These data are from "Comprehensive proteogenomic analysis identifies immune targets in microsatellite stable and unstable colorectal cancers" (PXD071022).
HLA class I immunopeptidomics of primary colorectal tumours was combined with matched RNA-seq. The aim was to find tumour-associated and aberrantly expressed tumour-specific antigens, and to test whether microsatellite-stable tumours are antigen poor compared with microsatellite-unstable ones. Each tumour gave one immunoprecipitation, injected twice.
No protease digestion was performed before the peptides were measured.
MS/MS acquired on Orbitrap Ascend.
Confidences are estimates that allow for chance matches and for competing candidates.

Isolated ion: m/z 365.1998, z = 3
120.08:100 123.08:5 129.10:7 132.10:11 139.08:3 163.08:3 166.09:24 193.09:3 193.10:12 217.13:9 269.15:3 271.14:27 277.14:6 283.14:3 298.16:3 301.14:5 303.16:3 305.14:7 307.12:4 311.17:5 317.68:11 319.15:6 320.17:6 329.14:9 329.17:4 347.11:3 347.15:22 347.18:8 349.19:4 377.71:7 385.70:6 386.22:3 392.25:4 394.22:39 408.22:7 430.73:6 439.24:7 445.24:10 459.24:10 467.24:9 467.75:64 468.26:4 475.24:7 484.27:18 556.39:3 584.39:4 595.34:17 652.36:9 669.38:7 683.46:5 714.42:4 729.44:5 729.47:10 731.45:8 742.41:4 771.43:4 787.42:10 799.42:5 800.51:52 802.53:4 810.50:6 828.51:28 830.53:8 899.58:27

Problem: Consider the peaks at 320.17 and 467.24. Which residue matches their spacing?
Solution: Spacing 147.07 -> phenylalanine (F), residue mass 147.07.

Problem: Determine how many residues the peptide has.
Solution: Residues: 8.

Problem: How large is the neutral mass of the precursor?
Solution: That works out to 1092.578 Da: (m/z − 1.00728) × 3.

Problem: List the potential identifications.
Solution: RYFKGYFL
Conf.: confident
Other contenders: n/a

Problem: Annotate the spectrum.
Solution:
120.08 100 imm F
123.08 5 none
129.10 7 none
132.10 11 y1
139.08 3 none
163.08 3 none
166.09 24 none
193.09 3 none
193.10 12 none
217.13 9 none
269.15 3 none
271.14 27 none
277.14 6 none
283.14 3 none
298.16 3 none
301.14 5 none
303.16 3 none
305.14 7 none
307.12 4 none
311.17 5 none
317.68 11 b5-H2O²⁺
319.15 6 none
320.17 6 b2
329.14 9 none
329.17 4 none
347.11 3 none
347.15 22 none
347.18 8 none
349.19 4 none
377.71 7 none
385.70 6 none
386.22 3 none
392.25 4 none
394.22 39 none
408.22 7 b6²⁺
430.73 6 none
439.24 7 a3
445.24 10 none
459.24 10 none
467.24 9 b3
467.75 64 none
468.26 4 none
475.24 7 none
484.27 18 none
556.39 3 none
584.39 4 none
595.34 17 b4
652.36 9 b5
669.38 7 none
683.46 5 none
714.42 4 none
729.44 5 none
729.47 10 none
731.45 8 none
742.41 4 none
771.43 4 none
787.42 10 none
799.42 5 none
800.51 52 none
802.53 4 none
810.50 6 none
828.51 28 none
830.53 8 none
899.58 27 none